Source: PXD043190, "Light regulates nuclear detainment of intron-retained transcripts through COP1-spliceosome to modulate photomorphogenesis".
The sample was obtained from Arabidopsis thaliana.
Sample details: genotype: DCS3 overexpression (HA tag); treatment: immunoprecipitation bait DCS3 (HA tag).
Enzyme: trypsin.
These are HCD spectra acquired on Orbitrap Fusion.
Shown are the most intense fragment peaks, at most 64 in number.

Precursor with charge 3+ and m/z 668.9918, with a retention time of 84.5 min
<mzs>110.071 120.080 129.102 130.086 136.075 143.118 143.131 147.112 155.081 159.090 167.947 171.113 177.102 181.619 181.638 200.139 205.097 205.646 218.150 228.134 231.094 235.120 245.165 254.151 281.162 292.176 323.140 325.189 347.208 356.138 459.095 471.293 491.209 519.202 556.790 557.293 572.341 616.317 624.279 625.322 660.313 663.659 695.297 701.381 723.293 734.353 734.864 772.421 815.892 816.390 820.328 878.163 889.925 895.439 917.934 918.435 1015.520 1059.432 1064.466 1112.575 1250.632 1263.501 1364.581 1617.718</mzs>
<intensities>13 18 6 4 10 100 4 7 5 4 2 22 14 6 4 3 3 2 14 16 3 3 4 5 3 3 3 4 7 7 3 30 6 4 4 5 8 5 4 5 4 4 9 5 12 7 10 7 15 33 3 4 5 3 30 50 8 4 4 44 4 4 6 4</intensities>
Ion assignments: y1 +K at 147.11, y2 +A at 218.15, y5 +PGV at 471.29, y6 +T at 572.34, y7 +E at 701.38, y8 +A at 772.42, y10 +GW at 1015.52, y11 +P at 1112.58, y11 2+ at 556.79, y12 2+ +H at 625.32, y14 2+ +SM at 734.35, y15 2+ +Y at 815.89, y17 2+ +GF at 917.93, b2 +GI at 171.11, b3 +G at 228.13, y1-H2O at 129.10, y1-NH3 at 130.09, y12-H2O 2+ at 616.32, a2 at 143.12, a3 at 200.14, PG internal at 155.08, GF-CO internal at 177.10, GF internal at 205.10, HP internal at 235.12, PGV internal at 254.15, PGVA internal at 325.19, SMH internal at 356.14, YSMH internal at 519.20, imm. H at 110.07, imm. F at 120.08, imm. Y at 136.08, imm. W at 159.09, y11 2+ M+1 at 557.29, y17 2+ M+1 at 918.44
Matches:
1) GIGFYSMHPGWAETPGVAK | 99%
Formula: C93H133N23O25S
Calculated mass: 2003.9564 Da
Precursor error: -1.4 ppm
Share of listed intensity explained: 74%
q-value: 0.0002
Observed mass: 2003.954 Da